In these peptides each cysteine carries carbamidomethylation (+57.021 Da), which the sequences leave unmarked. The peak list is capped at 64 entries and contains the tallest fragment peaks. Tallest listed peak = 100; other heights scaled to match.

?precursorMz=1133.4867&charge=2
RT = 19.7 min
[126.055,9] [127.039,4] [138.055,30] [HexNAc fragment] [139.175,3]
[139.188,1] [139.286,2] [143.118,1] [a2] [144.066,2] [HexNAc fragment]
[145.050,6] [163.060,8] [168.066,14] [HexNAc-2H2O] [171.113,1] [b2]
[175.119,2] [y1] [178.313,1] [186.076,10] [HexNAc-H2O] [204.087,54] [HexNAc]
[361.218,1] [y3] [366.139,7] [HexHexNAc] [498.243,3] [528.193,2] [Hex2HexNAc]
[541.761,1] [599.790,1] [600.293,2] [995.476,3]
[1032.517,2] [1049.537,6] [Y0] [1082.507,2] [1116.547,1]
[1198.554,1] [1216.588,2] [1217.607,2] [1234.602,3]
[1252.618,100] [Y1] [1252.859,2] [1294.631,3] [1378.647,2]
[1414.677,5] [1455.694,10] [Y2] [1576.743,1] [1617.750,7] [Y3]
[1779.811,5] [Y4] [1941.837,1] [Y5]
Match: GLSPGN[Glycan:HexNAc2Hex5]YSVR
Confidence in the match: fairly high
Competing matches: none found
PTMs: an N-glycan of composition HexNAc2Hex5 on N6
Calculated monoisotopic mass: 2264.9530 Da
Backbone bonds with an ion: 3 of 9
Taxon: Homo sapiens
Order not shown by the fragments: G1-L2, S3-Y7, S8-V9

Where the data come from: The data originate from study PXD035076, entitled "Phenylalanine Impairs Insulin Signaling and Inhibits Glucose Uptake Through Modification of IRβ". Sample organism: Homo sapiens. Conditions of this sample: strain: HepG2; material: cells; genotype: ectopic expression of FLAG-tagged insulin receptor; extract: anti-FLAG immunoprecipitation of insulin receptor, on-bead trypsin digest. The peptides result from digestion with trypsin. Run on Orbitrap Fusion Lumos, fragmented with HCD.